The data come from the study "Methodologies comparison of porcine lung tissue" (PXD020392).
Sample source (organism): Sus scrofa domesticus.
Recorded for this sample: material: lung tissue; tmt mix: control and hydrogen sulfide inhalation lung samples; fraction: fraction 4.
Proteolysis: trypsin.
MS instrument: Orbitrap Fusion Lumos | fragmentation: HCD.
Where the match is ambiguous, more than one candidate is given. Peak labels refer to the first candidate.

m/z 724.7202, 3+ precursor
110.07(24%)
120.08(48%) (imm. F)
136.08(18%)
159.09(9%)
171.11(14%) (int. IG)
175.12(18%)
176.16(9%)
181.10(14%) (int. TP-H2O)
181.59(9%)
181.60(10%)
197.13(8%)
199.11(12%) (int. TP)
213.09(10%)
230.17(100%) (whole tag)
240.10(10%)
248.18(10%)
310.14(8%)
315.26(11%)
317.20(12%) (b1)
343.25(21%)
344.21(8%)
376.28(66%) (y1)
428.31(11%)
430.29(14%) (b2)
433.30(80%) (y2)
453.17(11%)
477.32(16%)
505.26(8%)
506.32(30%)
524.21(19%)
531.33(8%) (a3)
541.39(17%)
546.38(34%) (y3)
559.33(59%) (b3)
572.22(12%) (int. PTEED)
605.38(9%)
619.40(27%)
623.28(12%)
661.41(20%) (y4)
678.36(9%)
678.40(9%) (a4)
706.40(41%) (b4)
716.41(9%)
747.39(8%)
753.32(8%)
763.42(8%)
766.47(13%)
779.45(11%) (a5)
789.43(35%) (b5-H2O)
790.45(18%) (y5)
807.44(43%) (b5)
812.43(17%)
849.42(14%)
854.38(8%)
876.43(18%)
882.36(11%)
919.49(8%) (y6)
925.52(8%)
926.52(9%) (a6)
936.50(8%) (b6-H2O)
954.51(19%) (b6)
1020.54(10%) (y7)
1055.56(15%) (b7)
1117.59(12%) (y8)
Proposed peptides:
  [+229.1629]-SLEFTFTPTEEDIGK[+229.1629]: 99%
Elemental formula: C93[13C]8H156N18[15N]2O32; Mass error: -0.7 ppm; Matched intensity: 61%; Bonds covered: 14 of 14; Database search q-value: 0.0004; Observed mass: 2171.139 Da